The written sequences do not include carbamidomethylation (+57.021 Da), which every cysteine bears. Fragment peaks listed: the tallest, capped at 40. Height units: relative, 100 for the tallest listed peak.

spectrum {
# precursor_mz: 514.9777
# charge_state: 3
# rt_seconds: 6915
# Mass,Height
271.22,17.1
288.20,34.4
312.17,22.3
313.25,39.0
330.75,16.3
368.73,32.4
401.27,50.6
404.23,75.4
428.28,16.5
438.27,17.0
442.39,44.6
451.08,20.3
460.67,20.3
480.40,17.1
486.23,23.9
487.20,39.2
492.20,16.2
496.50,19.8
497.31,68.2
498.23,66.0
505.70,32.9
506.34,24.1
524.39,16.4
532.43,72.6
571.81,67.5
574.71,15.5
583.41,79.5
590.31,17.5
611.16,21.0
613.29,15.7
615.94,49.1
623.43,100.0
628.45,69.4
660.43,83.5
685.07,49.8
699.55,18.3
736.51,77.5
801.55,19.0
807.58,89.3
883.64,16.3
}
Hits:
#1 KAIPNVLFQMLLR, probability 99%
Chemical formula: C72H123N19O16S | Intensity explained: 67% | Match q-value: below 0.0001 | Taxon: Staphylococcus aureus | Precursor neutral mass: 1541.911 Da | Order not fixed by the main ion series: K1-I3, P4-N5
Explained peaks:
271.22 → y2-17
288.20 → y2
312.17 → b6^2
313.25 → b3
330.75 → y5^2
368.73 → b7^2
401.27 → y3
404.23 → y6^2
442.39 → b8^2
460.67 → y7^2
506.34 → b9^2 or b5-18
524.39 → b5
532.43 → y4
571.81 → b10^2
615.94 → y10^2
623.43 → b6
628.45 → b11^2
660.43 → y5
685.07 → b12^2
736.51 → b7
807.58 → y6
883.64 → b8

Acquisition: The sample under study is from Staphylococcus aureus subsp. aureus str. Newman. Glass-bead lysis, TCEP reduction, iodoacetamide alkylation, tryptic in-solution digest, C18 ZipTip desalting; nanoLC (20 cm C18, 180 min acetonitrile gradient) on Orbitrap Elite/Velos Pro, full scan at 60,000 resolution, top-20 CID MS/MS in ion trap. The sample: strain: Newman; material: cells; medium: chemically defined medium without methionine; treatment: methionine addition after methionine deprivation; dose: 10 mM methionine; time: 60 min after methionine addition; method: Orbitrap Elite, label-free. Digested with trypsin. Which fragmentation method? CID. Fragments were measured at unit resolution, so match them within 0.5 m/z.